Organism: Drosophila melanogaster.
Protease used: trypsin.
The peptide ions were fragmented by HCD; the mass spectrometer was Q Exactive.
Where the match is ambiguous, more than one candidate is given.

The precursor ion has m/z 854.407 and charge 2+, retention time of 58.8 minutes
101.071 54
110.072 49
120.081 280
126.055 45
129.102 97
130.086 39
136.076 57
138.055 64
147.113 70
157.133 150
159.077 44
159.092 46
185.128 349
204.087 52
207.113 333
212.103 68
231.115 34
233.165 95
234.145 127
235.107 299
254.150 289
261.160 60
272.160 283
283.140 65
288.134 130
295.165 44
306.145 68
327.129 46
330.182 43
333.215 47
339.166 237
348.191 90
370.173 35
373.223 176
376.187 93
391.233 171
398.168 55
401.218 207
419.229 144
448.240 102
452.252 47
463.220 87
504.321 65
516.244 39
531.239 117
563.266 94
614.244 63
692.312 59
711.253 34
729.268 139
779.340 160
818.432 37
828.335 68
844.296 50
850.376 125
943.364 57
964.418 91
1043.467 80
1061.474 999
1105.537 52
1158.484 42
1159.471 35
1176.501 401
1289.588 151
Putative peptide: LASFIDPNASEDDVSK
Estimated probability: 99%
Mods: none | Elemental formula: C73H114N18O29 | Theoretical neutral mass: 1706.7999 Da | Intensity explained: 82% | Bond coverage: 14 of 15 | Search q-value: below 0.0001 | Neutral mass: 1706.799 Da | Order not fixed by the main ion series: L1-A2
Ion assignments: F immonium at 120.081, y_1-H2O at 129.102, y_1-NH3 at 130.086, y_1 at 147.113, a_2 at 157.133, int. AS at 159.077, b_2 at 185.128, int. SF-CO at 207.113, int. PN at 212.103, int. FI-CO at 233.165, y_2 at 234.145, int. SF at 235.107, b_3-H2O at 254.150, int. FI at 261.160, b_3 at 272.160, int. PNA at 283.140, int. ASF-H2O at 288.134, int. ASF at 306.145, int. DPN at 327.129, int. SFI-H2O at 330.182, y_3 at 333.215, int. SFI at 348.191, int. PNAS at 370.173, int. FID at 376.187, a_4 at 391.233, int. DPNA at 398.168, b_4-H2O at 401.218, b_4 at 419.229, y_4 at 448.240, int. SFID at 463.220, y_10 2+ at 531.239, y_5 at 563.266, int. PNASED at 614.244, y_6 at 692.312, y_7 at 779.340, y_8 at 850.376, y_9 at 964.418, y_10-H2O at 1043.467, y_10 at 1061.474, y_11-H2O at 1158.484, y_11-NH3 at 1159.471, y_11 at 1176.501, y_12 at 1289.588